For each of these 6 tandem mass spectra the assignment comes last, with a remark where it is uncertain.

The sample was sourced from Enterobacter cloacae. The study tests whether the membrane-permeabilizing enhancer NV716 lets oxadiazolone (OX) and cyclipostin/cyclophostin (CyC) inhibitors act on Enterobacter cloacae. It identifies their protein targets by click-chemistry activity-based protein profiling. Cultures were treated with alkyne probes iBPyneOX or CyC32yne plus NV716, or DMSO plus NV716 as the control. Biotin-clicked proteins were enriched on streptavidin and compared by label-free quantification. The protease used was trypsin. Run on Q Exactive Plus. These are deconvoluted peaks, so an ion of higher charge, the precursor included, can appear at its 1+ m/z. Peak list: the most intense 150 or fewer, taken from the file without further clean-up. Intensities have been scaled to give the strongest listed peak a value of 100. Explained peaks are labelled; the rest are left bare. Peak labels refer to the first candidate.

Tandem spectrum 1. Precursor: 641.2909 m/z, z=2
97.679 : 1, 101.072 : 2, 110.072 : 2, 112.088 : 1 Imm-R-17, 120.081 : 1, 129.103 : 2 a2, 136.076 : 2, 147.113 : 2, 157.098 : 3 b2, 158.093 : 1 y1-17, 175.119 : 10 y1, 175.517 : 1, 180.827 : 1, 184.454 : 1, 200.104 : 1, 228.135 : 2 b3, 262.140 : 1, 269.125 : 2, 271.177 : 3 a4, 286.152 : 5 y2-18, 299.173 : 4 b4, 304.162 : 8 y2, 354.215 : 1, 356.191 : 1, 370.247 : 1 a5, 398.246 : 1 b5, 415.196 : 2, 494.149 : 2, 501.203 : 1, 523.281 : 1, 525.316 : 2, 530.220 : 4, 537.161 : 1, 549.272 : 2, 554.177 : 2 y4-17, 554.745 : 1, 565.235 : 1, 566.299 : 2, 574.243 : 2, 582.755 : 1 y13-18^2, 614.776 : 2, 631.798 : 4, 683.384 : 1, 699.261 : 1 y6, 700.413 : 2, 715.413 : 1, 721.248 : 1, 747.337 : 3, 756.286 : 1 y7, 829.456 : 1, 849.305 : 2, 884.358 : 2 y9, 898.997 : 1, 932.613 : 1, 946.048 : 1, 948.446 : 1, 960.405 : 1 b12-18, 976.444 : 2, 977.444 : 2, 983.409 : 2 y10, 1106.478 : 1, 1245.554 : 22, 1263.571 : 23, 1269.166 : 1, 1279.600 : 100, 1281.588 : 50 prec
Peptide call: VGAAVGAGAGNEER with an aluminium ion in place of three protons (+23.958 Da); the site is not settled (90%)
Organism: Enterobacter cloacae
Neutral mass: 1280.567 Da

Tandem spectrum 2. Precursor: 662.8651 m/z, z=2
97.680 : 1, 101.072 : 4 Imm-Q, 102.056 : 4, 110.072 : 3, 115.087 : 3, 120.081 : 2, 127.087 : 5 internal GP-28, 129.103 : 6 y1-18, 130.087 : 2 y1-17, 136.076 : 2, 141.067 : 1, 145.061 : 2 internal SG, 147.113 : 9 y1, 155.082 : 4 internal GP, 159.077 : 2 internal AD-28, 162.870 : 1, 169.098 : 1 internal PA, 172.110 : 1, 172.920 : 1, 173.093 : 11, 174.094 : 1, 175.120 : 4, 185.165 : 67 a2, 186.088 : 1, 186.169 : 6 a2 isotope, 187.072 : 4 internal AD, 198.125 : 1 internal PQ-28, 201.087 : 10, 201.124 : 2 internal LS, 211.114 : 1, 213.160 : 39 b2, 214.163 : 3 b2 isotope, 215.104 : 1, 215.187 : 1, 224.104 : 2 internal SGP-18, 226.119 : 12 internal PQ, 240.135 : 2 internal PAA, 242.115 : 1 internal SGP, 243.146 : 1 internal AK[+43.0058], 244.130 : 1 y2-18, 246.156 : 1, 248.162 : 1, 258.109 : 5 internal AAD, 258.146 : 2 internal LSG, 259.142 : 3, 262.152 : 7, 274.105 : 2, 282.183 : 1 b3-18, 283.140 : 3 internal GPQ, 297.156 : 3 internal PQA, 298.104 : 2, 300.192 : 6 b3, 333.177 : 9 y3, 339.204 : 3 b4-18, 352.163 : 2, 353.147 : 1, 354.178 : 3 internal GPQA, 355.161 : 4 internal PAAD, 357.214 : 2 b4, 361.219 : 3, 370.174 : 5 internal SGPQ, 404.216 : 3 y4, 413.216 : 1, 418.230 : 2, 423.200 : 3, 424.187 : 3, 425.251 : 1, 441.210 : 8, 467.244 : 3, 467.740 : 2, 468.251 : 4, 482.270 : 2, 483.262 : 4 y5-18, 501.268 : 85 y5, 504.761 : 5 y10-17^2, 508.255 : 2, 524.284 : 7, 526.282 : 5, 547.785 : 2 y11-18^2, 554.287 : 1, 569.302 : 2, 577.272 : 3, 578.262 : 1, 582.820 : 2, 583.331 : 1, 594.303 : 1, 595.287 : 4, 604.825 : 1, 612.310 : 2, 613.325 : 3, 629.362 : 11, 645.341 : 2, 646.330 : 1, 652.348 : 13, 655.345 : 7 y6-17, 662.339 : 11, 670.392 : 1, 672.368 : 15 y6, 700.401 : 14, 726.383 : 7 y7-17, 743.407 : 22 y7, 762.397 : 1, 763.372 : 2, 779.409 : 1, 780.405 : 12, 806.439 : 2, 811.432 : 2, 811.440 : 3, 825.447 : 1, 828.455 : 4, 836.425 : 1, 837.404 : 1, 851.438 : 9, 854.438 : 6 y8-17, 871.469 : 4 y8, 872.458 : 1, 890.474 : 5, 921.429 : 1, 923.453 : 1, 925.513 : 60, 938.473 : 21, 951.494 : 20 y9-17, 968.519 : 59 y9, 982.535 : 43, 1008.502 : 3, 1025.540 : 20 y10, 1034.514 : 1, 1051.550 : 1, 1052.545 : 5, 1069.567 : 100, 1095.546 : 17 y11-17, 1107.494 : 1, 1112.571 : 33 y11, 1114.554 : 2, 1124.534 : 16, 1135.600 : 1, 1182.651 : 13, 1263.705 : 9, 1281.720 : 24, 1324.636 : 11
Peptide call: VLSGPQAK[+43.0058]PAADK (90%)
Precursor error: +0.7 ppm
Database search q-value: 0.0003
Organism: Enterobacter cloacae
Neutral mass: 1323.716 Da

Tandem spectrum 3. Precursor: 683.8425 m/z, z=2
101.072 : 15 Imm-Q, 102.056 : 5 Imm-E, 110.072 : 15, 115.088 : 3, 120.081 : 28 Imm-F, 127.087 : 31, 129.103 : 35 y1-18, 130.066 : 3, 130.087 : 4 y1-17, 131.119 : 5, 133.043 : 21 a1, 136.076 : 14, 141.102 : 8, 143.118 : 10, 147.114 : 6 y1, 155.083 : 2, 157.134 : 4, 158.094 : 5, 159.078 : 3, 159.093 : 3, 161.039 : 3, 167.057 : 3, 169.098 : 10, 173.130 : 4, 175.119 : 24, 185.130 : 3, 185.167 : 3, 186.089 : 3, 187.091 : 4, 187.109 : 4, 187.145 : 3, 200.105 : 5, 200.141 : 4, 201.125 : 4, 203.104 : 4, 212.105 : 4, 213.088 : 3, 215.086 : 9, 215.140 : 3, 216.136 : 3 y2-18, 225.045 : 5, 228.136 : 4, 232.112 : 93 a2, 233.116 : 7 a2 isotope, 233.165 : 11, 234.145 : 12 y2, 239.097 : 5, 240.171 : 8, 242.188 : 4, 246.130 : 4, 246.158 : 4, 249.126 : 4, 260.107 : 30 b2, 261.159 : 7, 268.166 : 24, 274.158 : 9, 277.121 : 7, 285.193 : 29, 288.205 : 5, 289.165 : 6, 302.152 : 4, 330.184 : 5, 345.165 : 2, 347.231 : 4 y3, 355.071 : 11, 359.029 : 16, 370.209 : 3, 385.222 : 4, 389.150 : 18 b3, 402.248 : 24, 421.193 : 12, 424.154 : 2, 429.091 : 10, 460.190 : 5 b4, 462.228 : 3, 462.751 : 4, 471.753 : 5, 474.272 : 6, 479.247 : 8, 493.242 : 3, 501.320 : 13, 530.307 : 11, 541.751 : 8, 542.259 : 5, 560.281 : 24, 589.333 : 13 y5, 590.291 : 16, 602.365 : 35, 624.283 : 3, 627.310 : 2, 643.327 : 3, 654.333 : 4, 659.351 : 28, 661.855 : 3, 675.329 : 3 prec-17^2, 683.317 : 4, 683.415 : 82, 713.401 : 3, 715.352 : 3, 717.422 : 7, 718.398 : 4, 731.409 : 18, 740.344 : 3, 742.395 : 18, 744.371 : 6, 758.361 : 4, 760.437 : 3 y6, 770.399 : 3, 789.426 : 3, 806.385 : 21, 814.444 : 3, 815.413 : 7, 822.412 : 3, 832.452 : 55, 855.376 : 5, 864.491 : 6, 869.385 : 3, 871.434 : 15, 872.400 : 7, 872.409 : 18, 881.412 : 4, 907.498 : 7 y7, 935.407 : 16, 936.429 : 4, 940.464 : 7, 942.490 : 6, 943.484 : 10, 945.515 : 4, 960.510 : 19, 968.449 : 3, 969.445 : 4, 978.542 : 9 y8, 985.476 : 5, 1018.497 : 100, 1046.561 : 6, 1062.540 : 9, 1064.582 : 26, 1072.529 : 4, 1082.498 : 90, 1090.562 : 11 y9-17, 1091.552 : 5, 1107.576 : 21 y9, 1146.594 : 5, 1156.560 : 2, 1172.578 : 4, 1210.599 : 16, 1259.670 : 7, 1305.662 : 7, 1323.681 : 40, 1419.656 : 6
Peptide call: C[+57.0215]VEAFK[+43.0058]NQISK (70%) or another sequence or form (30%)
Neutral mass: 1365.670 Da

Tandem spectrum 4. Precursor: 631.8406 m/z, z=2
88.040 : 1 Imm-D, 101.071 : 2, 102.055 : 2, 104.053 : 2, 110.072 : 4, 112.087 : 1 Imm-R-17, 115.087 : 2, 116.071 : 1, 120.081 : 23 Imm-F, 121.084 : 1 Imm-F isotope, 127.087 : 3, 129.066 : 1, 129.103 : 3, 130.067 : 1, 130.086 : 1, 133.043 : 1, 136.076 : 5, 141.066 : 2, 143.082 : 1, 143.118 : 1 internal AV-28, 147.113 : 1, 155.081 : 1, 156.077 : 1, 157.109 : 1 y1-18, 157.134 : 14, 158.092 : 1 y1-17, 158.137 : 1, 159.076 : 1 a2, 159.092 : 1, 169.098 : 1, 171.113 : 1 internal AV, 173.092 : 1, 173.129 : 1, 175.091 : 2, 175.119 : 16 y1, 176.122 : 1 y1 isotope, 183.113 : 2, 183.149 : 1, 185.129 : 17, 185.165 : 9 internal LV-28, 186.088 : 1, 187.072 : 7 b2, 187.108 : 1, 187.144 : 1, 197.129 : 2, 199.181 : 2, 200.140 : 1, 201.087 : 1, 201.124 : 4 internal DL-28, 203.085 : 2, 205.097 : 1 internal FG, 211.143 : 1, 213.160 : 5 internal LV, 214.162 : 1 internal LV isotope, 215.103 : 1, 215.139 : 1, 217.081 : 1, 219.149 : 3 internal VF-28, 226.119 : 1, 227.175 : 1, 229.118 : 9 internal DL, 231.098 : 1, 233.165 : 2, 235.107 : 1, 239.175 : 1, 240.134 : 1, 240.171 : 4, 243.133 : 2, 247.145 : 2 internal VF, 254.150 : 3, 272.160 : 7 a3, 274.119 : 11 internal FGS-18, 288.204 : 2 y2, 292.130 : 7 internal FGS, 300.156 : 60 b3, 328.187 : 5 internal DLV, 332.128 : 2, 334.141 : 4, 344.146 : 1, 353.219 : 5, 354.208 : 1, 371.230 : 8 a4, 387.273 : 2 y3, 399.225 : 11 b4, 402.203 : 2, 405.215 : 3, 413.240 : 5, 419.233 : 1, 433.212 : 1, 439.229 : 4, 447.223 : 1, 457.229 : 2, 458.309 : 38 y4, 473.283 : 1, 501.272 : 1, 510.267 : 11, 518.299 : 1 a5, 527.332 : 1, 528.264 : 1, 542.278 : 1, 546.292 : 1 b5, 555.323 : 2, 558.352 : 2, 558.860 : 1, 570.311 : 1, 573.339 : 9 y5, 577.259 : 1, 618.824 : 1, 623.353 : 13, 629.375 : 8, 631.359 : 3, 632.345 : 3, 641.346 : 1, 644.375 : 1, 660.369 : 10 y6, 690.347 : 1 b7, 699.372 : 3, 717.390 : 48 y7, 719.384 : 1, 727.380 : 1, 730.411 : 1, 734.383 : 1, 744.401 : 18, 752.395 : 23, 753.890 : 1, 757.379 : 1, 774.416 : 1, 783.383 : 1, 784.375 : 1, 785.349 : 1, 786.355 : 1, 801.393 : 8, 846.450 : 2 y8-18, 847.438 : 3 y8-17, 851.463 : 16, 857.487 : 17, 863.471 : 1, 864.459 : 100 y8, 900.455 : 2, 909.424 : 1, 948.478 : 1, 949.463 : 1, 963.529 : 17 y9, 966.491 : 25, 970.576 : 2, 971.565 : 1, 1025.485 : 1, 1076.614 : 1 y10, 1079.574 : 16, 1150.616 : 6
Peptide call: ADLVFGSN[+0.9840]AVLR (99%)
Precursor error: -0.0 ppm
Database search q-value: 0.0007
Neutral mass: 1261.667 Da

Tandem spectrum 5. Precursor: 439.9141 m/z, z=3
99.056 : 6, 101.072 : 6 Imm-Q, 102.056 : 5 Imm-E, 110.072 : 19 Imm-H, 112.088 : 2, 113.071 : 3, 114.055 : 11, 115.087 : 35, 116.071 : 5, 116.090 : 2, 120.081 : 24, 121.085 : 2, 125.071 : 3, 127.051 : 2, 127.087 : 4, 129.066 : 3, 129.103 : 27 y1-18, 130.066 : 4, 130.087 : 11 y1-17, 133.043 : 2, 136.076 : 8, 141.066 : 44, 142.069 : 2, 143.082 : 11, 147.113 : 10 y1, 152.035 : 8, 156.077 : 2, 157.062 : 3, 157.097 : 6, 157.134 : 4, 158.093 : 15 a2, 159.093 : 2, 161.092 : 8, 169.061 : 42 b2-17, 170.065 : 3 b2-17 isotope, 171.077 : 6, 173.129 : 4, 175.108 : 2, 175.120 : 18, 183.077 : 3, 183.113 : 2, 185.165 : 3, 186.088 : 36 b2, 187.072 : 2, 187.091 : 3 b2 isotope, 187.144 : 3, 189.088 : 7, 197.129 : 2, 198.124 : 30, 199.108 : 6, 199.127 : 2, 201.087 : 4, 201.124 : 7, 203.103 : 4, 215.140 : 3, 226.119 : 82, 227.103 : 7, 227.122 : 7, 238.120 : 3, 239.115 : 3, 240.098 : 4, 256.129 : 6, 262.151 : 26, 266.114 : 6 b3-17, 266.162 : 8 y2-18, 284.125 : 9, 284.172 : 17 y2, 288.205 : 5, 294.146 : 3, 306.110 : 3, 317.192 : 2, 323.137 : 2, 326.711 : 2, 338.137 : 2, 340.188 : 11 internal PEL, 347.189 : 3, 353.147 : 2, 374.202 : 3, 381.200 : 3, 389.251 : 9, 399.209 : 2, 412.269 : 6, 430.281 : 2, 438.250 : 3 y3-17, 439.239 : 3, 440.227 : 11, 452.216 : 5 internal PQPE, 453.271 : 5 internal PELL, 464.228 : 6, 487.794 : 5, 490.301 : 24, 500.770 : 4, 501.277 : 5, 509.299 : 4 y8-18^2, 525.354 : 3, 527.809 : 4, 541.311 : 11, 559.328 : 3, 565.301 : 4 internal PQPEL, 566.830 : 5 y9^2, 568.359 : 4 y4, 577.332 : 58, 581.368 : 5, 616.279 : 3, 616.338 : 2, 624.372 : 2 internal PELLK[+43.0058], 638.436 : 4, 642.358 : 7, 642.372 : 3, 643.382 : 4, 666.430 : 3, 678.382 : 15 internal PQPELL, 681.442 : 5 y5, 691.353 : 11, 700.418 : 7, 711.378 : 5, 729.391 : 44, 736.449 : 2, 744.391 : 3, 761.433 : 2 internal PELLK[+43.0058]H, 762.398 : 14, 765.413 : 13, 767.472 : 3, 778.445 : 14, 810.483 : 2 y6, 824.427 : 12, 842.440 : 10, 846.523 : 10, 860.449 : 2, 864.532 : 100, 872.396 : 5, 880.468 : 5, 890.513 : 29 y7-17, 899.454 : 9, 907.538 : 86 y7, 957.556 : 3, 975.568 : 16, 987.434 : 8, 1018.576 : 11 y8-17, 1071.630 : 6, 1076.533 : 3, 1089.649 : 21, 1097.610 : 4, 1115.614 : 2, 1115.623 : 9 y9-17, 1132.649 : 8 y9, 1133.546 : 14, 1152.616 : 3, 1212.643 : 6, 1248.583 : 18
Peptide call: ANPQPELLK[+43.0058]HK (60%) or another sequence or form (40%)
Neutral mass: 1316.720 Da

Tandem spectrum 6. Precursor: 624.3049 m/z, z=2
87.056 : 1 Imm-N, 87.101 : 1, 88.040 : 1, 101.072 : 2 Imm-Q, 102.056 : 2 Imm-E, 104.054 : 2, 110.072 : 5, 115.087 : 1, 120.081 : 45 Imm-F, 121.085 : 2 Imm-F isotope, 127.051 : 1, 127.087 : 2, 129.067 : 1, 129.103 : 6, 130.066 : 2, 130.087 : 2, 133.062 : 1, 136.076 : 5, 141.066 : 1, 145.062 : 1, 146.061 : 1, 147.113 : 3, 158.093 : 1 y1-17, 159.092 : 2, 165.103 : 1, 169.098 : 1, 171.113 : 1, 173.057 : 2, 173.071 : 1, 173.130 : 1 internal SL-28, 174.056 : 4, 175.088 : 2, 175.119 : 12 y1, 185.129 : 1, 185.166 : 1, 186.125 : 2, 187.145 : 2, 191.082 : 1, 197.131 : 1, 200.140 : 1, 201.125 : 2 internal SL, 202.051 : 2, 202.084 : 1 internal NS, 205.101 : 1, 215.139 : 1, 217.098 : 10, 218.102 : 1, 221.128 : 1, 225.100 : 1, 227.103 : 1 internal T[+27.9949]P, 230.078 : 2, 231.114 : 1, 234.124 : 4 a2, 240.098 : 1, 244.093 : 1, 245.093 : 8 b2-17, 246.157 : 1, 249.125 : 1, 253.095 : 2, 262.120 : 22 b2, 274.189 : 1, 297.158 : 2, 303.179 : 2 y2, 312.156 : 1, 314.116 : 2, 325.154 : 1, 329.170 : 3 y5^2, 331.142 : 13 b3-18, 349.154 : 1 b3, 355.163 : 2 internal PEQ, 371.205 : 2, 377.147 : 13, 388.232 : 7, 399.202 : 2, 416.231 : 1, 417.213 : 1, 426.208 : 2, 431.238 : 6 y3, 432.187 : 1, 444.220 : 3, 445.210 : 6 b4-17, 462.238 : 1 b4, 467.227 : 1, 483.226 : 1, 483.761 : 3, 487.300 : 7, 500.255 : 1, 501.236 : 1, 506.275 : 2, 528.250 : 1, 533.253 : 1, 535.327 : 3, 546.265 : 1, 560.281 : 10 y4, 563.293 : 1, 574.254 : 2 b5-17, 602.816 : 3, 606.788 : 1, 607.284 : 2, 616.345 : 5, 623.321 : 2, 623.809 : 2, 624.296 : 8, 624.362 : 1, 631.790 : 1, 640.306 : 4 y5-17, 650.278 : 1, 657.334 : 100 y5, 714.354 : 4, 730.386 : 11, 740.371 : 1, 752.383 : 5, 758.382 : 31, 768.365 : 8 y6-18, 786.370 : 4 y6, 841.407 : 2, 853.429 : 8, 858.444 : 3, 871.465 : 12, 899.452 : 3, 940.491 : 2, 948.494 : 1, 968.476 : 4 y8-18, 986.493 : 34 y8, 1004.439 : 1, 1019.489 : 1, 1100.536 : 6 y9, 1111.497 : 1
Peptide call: FNSLT[+27.9949]PEQQR (65%) or FNS[+27.9949]LTPEQQR (25%)
The doubt is over which residue is modified.
Organism: Enterobacter cloacae
Neutral mass: 1246.595 Da